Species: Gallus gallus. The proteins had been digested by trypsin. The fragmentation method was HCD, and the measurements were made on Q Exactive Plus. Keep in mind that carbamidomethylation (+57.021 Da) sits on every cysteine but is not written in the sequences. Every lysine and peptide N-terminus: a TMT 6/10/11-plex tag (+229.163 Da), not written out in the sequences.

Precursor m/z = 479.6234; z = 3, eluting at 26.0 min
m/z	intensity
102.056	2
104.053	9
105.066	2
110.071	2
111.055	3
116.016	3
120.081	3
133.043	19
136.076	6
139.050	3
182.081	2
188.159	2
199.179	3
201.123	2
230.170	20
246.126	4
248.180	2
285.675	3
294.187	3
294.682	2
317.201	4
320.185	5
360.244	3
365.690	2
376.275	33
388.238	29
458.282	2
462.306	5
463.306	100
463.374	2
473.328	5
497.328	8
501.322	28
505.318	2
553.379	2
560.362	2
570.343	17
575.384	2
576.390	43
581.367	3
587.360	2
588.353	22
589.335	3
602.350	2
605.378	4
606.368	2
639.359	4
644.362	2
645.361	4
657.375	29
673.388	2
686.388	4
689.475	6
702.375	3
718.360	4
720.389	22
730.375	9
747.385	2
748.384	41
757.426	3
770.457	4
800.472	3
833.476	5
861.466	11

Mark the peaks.
133.043: imm C(cam) | 201.123: int(LS) | 230.170: whole tag | 317.201: b1 | 360.244: a2 | 376.275: y1 | 388.238: b2 | 463.306: y2 | 473.328: a3 | 501.322: b3 | 560.362: a4 | 570.343: b4-H2O | 576.390: y3 | 588.353: b4 | 689.475: y4 | 720.389: a5 | 730.375: b5-H2O | 748.384: b5 | 833.476: a6 | 861.466: b6

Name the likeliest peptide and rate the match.
SALSCIISK (almost certain, 99%)

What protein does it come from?
Tyrosine-protein kinase BAZ1B (BAZ1B, A0A8V1AMK9), residues 489 to 497.

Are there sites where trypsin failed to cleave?
No site was missed.

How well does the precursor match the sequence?
Theoretical m/z = 479.6231, thus error = +0.7 ppm.